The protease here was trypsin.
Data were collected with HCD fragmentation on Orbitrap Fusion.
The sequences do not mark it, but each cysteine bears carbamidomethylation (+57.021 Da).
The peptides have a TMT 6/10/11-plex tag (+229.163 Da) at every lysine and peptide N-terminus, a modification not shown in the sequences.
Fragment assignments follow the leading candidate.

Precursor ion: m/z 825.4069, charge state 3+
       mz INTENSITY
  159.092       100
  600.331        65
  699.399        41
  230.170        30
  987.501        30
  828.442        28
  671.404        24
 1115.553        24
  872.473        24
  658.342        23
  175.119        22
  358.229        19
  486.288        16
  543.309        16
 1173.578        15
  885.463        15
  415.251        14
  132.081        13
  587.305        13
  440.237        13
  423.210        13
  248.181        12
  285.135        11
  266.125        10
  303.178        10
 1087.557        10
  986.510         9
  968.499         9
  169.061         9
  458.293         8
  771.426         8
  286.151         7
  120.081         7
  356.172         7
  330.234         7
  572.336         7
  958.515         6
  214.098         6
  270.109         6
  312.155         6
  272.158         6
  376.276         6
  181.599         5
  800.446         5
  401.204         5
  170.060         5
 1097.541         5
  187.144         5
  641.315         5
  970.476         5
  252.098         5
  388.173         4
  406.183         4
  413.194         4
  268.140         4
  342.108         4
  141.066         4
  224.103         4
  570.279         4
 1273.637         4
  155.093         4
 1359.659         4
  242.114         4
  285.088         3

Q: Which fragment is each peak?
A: 120.081 [imm F], 159.092 [imm W], 175.119 [y_1], 230.170 [tag ion], 266.125 [internal-HQ], 285.135 [internal-FH], 286.151 [y_2-NH3], 303.178 [y_2], 330.234 [a_1], 356.172 [internal-AFH], 358.229 [b_1], 401.204 [internal-DTLA], 413.194 [internal-FHQ], 415.251 [b_2], 423.210 [y_3-NH3], 440.237 [y_3], 458.293 [a_3], 486.288 [b_3], 543.309 [b_4], 570.279 [y_4-NH3], 572.336 [a_5], 587.305 [y_4], 600.331 [b_5], 641.315 [y_5-NH3], 658.342 [y_5], 671.404 [a_6], 699.399 [b_6], 771.426 [y_6], 800.446 [a_7], 828.442 [b_7], 872.473 [y_7], 885.463 [b_8], 958.515 [a_9], 968.499 [b_9-H2O], 970.476 [y_8-NH3], 986.510 [b_9], 987.501 [y_8], 1087.557 [a_10], 1097.541 [b_10-H2O], 1115.553 [b_10], 1173.578 [y_9], 1359.659 [y_10]

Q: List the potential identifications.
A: QGAGGVEGTEWWDTLAFHQR
Confidence: secure
Close rivals: none

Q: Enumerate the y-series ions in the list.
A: y1, y2, y3, y4, y5, y6, y7, y8, y9 and y10.

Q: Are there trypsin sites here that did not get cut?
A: Missed cleavages: none.

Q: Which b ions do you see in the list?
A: b1, b2, b3, b4, b5, b6, b7, b8, b9 and b10.